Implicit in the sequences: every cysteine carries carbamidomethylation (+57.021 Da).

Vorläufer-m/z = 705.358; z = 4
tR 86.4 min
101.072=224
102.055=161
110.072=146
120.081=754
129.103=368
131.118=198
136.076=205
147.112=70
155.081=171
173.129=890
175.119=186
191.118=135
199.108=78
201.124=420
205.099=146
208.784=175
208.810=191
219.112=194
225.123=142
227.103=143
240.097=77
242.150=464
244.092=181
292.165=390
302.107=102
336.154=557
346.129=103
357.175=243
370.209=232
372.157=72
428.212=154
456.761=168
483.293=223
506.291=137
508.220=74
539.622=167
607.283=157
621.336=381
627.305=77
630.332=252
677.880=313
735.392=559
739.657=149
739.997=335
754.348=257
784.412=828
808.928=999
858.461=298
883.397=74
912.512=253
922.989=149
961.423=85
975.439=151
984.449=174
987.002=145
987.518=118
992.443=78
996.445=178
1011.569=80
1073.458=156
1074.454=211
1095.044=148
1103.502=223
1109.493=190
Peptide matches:
- LQQLM[Oxidation]SEEQVFDLTEVKPHEFVR (prob. 0.99)
Elemental formula: C125H196N32O40S | Intensity explained: 51% | Backbone bonds with an ion: 15 of 22 | Observed mass: 2817.403 Da | Order not shown by the fragments: L1-Q2, S6-E7, T14-E15, P18-V22
Peak annotations: imm Q (101.07), imm E (102.06), imm H (110.07), imm F (120.08), y1+ (175.12), b2-NH3+ (225.12), b2+ (242.15), int(EQV) (357.18), b3+ (370.21), y7++ (456.76), b4+ (483.29), y8++ (506.29), y13+++ (539.62), y10++ (621.34), b5+ (630.33), y11++ (677.88), y12++ (735.39), y6+ (784.41), y13++ (808.93), y14++ (858.46), y7+ (912.51), b8+ (975.44), y16++ (987.00), y8+ (1011.57), y18++ (1095.04), b9+ (1103.50)

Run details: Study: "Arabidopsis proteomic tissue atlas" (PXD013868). The sample originates from Arabidopsis thaliana. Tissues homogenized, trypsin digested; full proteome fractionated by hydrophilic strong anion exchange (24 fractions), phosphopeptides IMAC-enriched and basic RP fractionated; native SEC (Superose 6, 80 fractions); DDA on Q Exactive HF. Experimental condition: strain: Columbia-0; genotype: wild type. Protease used: trypsin. MS instrument: Q Exactive HF | fragmentation: HCD.